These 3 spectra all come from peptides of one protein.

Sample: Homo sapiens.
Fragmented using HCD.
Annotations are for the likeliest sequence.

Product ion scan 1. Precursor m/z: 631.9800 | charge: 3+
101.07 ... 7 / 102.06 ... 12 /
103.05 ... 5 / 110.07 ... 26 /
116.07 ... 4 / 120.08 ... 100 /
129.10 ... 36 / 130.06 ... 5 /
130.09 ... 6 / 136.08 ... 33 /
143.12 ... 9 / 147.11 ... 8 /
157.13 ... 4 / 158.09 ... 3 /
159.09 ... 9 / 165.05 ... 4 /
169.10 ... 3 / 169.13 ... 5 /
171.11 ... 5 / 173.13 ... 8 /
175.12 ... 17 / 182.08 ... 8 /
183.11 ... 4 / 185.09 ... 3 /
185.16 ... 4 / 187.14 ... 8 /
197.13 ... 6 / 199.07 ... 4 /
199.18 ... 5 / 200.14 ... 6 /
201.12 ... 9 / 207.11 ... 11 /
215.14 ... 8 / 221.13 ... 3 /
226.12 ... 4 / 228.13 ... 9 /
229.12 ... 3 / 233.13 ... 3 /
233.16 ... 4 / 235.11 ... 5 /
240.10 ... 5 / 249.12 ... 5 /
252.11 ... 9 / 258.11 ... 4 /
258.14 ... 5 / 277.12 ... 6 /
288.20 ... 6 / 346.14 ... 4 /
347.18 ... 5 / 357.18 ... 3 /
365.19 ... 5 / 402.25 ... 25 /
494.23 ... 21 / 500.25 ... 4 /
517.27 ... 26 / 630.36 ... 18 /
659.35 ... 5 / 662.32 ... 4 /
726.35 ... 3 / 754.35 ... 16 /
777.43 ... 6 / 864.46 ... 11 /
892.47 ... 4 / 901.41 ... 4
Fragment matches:
175.12 y1
288.20 y2
402.25 y3
517.27 y4
630.36 y5
777.43 y6
864.46 y7
252.11 b2
365.19 b3
494.23 b4
754.35 b6
901.41 b7
158.09 y1-NH3
500.25 y4-NH3
347.18 b3-H2O
726.35 a6
200.14 int NL-CO
201.12 int IN(deam)-CO
207.11 int SF-CO
228.13 int NL
229.12 int IN(deam)
235.11 int SF
249.12 int FE-CO
277.12 int FE
357.18 int NLE
102.06 imm E
110.07 imm H
120.08 imm F
136.08 imm Y
Likeliest peptide: HNLEPYFESFIN(deam)NLR - 85%

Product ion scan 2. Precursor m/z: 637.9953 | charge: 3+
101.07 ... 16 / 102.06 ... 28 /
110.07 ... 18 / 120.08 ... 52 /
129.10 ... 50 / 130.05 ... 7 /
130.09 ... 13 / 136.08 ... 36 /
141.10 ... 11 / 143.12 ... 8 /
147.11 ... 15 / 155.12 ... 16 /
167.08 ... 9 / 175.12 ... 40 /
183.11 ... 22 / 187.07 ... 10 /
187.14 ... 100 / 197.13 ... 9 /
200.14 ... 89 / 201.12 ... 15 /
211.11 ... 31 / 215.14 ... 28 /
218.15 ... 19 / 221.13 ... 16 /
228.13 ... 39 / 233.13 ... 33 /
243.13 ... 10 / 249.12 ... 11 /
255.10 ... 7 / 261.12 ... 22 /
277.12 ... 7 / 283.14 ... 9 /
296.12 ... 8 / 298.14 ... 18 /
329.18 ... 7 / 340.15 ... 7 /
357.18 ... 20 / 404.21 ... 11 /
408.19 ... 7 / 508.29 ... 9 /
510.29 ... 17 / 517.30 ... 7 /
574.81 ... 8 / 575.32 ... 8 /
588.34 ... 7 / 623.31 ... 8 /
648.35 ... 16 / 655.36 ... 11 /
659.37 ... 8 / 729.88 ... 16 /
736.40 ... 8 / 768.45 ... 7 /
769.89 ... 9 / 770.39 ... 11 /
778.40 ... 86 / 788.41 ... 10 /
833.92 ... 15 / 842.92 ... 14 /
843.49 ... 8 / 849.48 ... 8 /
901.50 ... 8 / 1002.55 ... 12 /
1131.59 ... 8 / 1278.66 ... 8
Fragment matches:
175.12 y1
510.29 y8++
574.81 y9++
648.35 y10++
729.88 y11++
778.40 y12++
842.92 y13++
228.13 b2
357.18 b3
655.36 y5-NH3
768.45 y6-NH3
1002.55 y8-NH3
1131.59 y9-NH3
1278.66 y10-NH3
769.89 y12-NH3++
833.92 y13-H2O++
211.11 b2-NH3
340.15 b3-NH3
200.14 a2
329.18 a3
215.14 int LE-CO
233.13 int PY-CO
243.13 int LE
249.12 int FE-CO
261.12 int PY
277.12 int FE
408.19 int PYF
102.06 imm E
120.08 imm F
136.08 imm Y
770.39 y12-NH3++ isotope
Likeliest peptide: NLEPYFESFINNLRR - 99%

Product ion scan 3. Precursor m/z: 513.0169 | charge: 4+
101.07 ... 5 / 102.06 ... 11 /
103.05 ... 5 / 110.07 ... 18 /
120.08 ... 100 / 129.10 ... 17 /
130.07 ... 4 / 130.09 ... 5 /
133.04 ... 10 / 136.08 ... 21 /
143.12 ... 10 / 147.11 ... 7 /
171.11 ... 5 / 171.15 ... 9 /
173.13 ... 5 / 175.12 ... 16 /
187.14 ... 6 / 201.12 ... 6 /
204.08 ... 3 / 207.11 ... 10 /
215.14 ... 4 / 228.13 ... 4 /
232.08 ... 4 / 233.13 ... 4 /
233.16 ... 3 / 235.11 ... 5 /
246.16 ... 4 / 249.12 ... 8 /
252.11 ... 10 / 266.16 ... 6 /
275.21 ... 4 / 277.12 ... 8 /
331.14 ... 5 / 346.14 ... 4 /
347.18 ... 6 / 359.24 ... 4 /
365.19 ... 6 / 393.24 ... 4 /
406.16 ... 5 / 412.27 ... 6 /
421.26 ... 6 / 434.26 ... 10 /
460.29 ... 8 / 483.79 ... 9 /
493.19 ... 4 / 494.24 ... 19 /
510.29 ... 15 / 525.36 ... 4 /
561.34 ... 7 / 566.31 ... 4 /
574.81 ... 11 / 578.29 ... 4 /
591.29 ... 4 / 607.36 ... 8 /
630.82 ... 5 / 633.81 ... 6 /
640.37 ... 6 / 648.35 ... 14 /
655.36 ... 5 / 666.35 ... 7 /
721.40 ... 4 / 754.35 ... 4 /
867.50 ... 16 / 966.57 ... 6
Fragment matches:
175.12 y1
393.24 y6++
510.29 y8++
574.81 y9++
648.35 y10++
252.11 b2
365.19 b3
494.24 b4
591.29 b5
754.35 b6
655.36 y5-NH3
347.18 b3-H2O
207.11 int SF-CO
228.13 int NL
235.11 int SF
249.12 int FE-CO
277.12 int FE
102.06 imm E
110.07 imm H
120.08 imm F
136.08 imm Y
Likeliest peptide: HNLEPYFESFINNLRR - 90%
Likely also present: ISFEEFC(cam)AVVGGLDIHKK (4+), giving y1 147.11, b2 201.12, y2 275.21, y3 412.27, y5 640.37, y8 867.50, y9 966.57

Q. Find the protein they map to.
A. Keratin, type II cytoskeletal 1 (KRT1, P04264).

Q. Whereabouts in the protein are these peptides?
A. HNLEPYFESFINNLR (225-239), HNLEPYFESFINNLRR (225-240), NLEPYFESFINNLRR (226-240).

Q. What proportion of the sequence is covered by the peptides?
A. Residue count: 16 covered of 644 total (2%).